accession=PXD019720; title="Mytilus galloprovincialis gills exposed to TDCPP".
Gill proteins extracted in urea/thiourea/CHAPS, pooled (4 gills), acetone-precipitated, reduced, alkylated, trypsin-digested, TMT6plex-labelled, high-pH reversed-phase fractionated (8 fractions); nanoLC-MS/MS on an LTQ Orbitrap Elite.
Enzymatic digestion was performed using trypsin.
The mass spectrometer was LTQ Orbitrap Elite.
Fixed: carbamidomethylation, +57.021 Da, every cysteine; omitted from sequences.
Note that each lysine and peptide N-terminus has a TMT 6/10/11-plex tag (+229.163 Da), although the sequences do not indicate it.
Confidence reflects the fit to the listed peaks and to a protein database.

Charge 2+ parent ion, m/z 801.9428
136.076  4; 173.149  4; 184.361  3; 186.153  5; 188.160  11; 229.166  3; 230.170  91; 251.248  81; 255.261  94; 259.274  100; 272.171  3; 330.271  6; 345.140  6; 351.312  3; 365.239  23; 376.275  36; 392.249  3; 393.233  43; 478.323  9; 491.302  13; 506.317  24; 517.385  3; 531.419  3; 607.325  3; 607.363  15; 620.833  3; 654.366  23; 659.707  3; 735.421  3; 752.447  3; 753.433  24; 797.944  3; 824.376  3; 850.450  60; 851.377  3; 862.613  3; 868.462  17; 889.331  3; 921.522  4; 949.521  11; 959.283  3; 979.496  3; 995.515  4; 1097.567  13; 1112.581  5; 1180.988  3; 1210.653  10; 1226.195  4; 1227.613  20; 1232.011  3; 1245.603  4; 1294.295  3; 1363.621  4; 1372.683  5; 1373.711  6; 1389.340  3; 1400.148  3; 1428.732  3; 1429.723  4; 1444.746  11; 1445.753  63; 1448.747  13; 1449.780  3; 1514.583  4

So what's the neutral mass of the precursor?
By the relation M = (m/z − 1.00728) × 2, M is 1601.871 Da.

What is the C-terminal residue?
Lysine [K].

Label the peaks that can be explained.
{"376.275": "y1", "491.302": "y2", "654.366": "y3", "753.433": "y4", "868.462": "y5", "1097.567": "y7", "1210.653": "y8", "393.233": "b1", "506.317": "b2", "607.363": "b3", "735.421": "b4", "850.450": "b5", "949.521": "b6", "1112.581": "b7", "1227.613": "b8", "979.496": "y6-NH3", "365.239": "a1", "478.323": "a2", "921.522": "a6", "345.140": "int. TQD", "136.076": "imm. Y", "230.170": "whole tag"}

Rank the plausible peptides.
* YLTQDVYDK, fairly high
* YITQDVYDK, very low
The I/L forms fit the peaks equally well.

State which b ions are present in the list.
b1, b2, b3, b4, b5, b6, b7 and b8.

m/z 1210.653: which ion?
The identity of the m/z 1210.653 peak is y8: the last 8 residues (LTQDVYDK), charge 1+.

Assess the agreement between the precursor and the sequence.
Computed m/z 801.9426, giving +0.2 ppm error.

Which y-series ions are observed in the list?
y1, y2, y3, y4, y5, y7 and y8.